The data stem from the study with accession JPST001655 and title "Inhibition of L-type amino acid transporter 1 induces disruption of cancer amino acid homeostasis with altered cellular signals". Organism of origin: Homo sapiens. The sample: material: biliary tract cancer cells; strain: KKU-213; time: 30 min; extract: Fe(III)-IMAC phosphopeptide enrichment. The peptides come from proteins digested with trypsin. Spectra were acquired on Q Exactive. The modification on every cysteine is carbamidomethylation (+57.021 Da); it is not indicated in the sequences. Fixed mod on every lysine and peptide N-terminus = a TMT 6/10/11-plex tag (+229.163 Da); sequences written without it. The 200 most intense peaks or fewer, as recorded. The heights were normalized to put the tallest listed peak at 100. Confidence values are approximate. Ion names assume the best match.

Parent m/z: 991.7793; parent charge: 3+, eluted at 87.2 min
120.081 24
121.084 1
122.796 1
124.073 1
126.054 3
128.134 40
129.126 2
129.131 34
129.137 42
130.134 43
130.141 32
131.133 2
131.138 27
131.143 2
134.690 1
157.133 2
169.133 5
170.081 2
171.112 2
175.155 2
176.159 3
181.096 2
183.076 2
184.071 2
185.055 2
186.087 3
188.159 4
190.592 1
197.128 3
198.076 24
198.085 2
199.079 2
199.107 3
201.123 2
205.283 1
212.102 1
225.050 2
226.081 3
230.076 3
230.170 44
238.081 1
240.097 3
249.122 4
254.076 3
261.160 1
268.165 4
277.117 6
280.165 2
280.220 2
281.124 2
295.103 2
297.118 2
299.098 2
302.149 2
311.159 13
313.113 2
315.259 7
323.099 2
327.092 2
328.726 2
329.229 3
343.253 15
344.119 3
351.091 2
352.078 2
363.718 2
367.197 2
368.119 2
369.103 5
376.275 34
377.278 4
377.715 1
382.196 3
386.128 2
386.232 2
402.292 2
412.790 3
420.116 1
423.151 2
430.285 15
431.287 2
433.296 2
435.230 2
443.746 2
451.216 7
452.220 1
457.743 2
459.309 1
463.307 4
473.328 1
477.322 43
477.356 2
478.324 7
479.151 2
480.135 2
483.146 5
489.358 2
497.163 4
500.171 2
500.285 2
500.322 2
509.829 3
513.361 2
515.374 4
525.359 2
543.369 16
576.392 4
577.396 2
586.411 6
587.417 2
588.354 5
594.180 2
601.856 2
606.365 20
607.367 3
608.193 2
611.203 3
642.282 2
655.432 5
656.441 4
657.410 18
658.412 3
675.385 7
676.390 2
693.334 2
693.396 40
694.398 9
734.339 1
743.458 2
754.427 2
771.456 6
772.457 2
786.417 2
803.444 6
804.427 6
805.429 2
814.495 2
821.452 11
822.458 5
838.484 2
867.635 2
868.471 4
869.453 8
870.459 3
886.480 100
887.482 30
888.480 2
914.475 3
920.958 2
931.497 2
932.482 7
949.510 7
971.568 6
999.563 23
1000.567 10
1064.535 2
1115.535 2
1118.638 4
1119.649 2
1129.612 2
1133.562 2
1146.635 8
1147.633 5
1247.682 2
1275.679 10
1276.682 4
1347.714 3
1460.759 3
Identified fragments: imm(F) at 120.081, imm(F) M+1 at 121.084, reporter ion at 128.134, reporter ion at 129.126, reporter ion at 129.131, reporter ion at 129.137, reporter ion at 130.134, reporter ion at 130.141, reporter ion at 131.133, reporter ion at 131.138, reporter ion at 131.143, int. AN at 186.087, int. SL at 201.123, int. ND at 230.076, cleaved tag at 230.170, int. FE-CO at 249.122, int. IF at 261.160, int. FE at 277.117, a1 at 315.259, b1 at 343.253, int. NND at 344.119, y1 at 376.275, y1 M+1 at 377.278, a2 at 402.292, b2 at 430.285, b2 M+1 at 431.287, y2-H2O at 459.309, y2 at 477.322, y2 M+1 at 478.324, a3 at 515.374, b3-H2O at 525.359, b3 at 543.369, y3-H2O at 588.354, y3 at 606.365, y3 M+1 at 607.367, b4 at 657.410, b4 M+1 at 658.412, y4-H2O at 675.385, y4-H2O M+1 at 676.390, y4 at 693.396, y4 M+1 at 694.398, a5 at 743.458, b5-NH3 at 754.427, b5 at 771.456, b5 M+1 at 772.457, y5-H2O at 803.444, y5-NH3 at 804.427, y5-NH3 M+1 at 805.429, y5 at 821.452, y5 M+1 at 822.458, b6-H2O at 868.471, b6-NH3 at 869.453, b6-NH3 M+1 at 870.459, b6 at 886.480, b6 M+1 at 887.482, b6 M+2 at 888.480, y6-H2O at 931.497, y6-NH3 at 932.482, y6 at 949.510, a7 at 971.568, b7 at 999.563, b7 M+1 at 1000.567, y7 at 1064.535, a8 at 1118.638, a8 M+1 at 1119.649, b8-NH3 at 1129.612, y8-H3PO4 at 1133.562, b8 at 1146.635, b8 M+1 at 1147.633, a9 at 1247.682, b9 at 1275.679, b9 M+1 at 1276.682, b11 at 1460.759
Best match: LSLNNDIFEANS[Phospho]DS[Phospho]DQQSETK, probability 99%
Mods: phosphorylation on S12 and phosphorylation on S14
Elemental formula: C112[13C]8H193N29[15N]2O52P2
Precursor mass error: +2.2 ppm
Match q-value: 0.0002
Protein's organism: Homo sapiens
Precursor neutral mass: 2972.316 Da
Residues the ladder does not order: A10-N11, S12-S14